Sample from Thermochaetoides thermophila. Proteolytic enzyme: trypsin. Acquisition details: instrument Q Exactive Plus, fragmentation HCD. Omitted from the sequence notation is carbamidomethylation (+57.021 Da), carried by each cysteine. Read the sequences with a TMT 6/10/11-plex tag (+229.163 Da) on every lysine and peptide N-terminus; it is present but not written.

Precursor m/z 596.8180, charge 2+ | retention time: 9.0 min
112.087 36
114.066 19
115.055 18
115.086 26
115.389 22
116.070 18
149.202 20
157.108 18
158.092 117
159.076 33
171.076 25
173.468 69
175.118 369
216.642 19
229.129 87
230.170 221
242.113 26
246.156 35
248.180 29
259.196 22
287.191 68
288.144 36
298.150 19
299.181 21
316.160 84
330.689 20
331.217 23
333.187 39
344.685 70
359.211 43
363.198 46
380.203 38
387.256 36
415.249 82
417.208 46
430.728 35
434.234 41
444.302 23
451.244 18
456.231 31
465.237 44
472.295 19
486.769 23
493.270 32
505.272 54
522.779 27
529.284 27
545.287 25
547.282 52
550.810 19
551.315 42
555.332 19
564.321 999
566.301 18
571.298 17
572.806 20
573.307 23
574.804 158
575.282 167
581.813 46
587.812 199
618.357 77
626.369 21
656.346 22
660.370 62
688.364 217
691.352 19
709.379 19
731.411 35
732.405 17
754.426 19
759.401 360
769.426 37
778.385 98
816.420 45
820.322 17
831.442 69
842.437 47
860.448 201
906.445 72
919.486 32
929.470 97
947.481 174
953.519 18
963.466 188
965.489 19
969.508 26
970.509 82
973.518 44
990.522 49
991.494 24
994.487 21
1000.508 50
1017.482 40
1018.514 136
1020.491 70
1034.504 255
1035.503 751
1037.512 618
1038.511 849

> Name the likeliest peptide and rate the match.
GQCLATSAR
Posterior probability: 99%

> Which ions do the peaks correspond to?
- imm. R-NH3, 112.087
- y1-H2O, 157.108
- y1-NH3, 158.092
- y1, 175.118
- y2-NH3, 229.129
- whole tag, 230.170
- y2, 246.156
- a1, 259.196
- b1, 287.191
- y3-NH3, 316.160
- y3, 333.187
- a2, 387.256
- b2, 415.249
- y4-NH3, 417.208
- y4, 434.234
- y5, 505.272
- a3, 547.282
- b3, 575.282
- precursor-H2O^2, 587.812
- y6, 618.357
- a4, 660.370
- b4, 688.364
- a5, 731.411
- b5, 759.401
- y7, 778.385
- b6-H2O, 842.437
- b6, 860.448
- y8, 906.445
- a7, 919.486
- b7-H2O, 929.470
- b7, 947.481
- a8, 990.522
- b8-H2O, 1000.508
- b8, 1018.514

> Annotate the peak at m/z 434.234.
You are looking at y4 at m/z 434.234, which corresponds to the last 4 residues (TSAR), charge 1+.

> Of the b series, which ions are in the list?
b1, b2, b3, b4, b5, b6, b7 and b8.

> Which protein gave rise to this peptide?
Polyadenylation factor subunit 2 (CTHT_0069460, G0SHB8, Chaetomium thermophilum), residues 272 to 280.